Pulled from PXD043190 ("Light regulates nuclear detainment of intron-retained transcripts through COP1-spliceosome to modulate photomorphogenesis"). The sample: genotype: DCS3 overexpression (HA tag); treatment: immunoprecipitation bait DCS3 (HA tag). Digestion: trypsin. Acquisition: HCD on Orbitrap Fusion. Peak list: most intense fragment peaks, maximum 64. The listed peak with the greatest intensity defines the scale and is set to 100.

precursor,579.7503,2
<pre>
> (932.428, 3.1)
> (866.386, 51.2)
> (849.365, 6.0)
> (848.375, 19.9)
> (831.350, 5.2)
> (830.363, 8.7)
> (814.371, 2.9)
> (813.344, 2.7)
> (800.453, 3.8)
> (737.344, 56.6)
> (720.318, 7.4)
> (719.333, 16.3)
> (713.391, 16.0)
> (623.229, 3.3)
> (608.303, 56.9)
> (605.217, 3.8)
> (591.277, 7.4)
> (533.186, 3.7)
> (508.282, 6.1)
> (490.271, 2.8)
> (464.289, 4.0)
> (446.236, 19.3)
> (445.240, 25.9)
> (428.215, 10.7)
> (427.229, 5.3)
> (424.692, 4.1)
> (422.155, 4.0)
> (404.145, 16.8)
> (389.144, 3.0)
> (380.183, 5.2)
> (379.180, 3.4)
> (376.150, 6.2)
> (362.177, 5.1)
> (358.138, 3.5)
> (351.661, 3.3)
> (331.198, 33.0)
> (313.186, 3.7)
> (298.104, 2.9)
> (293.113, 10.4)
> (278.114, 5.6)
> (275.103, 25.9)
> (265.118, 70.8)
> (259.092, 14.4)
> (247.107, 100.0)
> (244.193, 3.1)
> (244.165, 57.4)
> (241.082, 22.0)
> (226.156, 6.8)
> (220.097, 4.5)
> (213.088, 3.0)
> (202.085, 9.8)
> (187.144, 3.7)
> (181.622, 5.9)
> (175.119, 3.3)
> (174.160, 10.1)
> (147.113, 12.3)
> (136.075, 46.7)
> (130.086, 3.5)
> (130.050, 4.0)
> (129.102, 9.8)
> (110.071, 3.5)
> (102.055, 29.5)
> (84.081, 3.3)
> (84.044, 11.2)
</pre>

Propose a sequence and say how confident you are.
EYEEYNSPK [high, 99%]

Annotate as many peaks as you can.
mz,ion
84.044,imm(E-H2O)
84.081,imm(K-NH3)
102.055,a1
129.102,y1-H2O
130.086,y1-NH3
136.075,imm(Y)
147.113,y1
226.156,y2-H2O
241.082,int. EE-H2O
244.165,y2
259.092,int. EE
265.118,a2
275.103,b2-H2O
278.114,int. YN
293.113,b2
313.186,y3-H2O
331.198,y3
404.145,b3-H2O
422.155,b3
424.692,y7-H2O 2+
427.229,y4-H2O
428.215,y4-NH3
445.240,y4
533.186,b4-H2O
591.277,y5-NH3
608.303,y5
719.333,y6-H2O
720.318,y6-NH3
737.344,y6
848.375,y7-H2O
849.365,y7-NH3
866.386,y7